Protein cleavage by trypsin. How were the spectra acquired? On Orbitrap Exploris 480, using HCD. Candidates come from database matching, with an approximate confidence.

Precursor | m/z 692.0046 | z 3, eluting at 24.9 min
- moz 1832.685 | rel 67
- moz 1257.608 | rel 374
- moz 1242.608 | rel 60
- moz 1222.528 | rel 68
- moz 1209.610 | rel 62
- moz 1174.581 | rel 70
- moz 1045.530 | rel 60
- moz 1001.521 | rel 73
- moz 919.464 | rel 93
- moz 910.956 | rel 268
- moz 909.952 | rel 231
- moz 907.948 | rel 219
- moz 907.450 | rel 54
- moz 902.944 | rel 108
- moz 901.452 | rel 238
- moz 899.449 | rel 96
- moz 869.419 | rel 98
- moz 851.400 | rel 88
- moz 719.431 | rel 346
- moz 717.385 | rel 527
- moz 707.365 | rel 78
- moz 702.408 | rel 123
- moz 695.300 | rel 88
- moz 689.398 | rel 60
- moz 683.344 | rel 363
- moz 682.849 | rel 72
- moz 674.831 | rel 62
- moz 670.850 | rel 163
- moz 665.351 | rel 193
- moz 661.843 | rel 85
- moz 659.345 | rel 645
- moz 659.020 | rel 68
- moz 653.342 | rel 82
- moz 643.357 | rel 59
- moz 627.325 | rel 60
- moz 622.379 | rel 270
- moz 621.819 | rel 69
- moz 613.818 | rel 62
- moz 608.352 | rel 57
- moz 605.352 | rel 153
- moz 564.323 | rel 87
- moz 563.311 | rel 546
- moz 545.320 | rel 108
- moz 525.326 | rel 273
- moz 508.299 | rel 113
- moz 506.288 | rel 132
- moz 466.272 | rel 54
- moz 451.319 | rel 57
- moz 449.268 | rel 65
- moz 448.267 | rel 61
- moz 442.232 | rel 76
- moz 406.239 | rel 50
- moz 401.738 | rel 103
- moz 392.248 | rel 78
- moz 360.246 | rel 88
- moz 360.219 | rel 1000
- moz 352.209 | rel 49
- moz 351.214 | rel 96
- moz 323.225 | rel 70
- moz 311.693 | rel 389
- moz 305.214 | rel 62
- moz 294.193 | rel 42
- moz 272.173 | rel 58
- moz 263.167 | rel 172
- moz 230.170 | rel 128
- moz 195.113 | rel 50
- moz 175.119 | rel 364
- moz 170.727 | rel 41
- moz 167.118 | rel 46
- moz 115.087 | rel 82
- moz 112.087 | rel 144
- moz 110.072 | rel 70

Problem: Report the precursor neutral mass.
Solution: 2072.992 Da, from (m/z − 1.00728) × 3.

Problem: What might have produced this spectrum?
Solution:
1. (tmtpro)-SGGGPGPSGSET(ph)PPPPRR, 98%

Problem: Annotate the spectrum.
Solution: y1 at 175.119, y4 at 525.326, y4²⁺ at 263.167, y5 at 622.379, y5²⁺ at 311.693, y6 at 719.431, y6²⁺ at 360.219, b1 at 392.248, b2 at 449.268, b3 at 506.288, b4 at 563.311, b6 at 717.385, b10 at 1045.530, y4-NH3 at 508.299, y5-NH3 at 605.352, y6-NH3 at 702.408, y7-H3PO4²⁺ at 401.738, y14-H3PO4²⁺ at 707.365, b12-H3PO4 at 1257.608, parent-H3PO4³⁺ at 659.345, int. PP-CO at 167.118, int. PP at 195.113, int. PPR at 351.214, int. PPPR at 448.267, int. PPPPR at 545.320, Imm-R-NH3 at 112.087, cleaved tag at 305.214